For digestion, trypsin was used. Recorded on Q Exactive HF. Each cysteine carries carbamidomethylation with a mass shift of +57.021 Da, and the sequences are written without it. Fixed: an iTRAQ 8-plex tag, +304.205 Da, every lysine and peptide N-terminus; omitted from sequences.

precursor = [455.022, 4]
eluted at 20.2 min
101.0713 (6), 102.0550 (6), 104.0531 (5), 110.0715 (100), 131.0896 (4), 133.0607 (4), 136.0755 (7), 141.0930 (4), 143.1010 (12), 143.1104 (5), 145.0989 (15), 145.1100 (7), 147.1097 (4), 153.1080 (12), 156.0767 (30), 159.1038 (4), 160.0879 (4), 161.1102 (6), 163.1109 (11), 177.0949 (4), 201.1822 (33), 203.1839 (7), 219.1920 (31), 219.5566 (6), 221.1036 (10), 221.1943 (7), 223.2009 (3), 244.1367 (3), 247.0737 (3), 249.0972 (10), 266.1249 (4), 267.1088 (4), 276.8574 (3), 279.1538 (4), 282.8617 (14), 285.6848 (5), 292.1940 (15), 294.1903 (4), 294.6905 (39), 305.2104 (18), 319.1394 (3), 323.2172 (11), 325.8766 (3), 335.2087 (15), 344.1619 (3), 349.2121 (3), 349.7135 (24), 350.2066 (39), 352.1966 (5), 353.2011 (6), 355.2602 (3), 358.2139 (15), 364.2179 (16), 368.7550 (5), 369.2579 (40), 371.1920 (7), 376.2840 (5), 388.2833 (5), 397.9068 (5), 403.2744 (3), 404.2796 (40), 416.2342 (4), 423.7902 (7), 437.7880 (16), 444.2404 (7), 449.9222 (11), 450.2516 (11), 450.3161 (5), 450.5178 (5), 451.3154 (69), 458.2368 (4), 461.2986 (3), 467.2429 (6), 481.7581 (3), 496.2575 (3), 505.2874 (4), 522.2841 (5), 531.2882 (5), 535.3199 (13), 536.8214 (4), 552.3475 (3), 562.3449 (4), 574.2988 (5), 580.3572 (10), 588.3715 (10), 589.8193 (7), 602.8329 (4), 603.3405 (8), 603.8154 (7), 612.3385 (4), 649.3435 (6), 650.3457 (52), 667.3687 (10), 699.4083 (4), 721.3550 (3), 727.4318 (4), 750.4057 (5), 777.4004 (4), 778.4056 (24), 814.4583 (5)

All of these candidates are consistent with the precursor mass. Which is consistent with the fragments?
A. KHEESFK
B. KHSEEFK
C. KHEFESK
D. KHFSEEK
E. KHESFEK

E, KHESFEK.

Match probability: 98%
What each peak is: 110.07 imm H | 451.32 y1+ | 369.26 b1++ | 305.21 cleaved tag | 437.79 b2++ | 364.22 y3++ | 292.19 b2+++ | 335.21 b3+++ | 580.36 y2+ | 102.06 imm E | 814.46 y4+ | 450.52 prec-H2O++++ | 536.82 b4-H2O++ | 727.43 y3+ | 562.34 y2-H2O+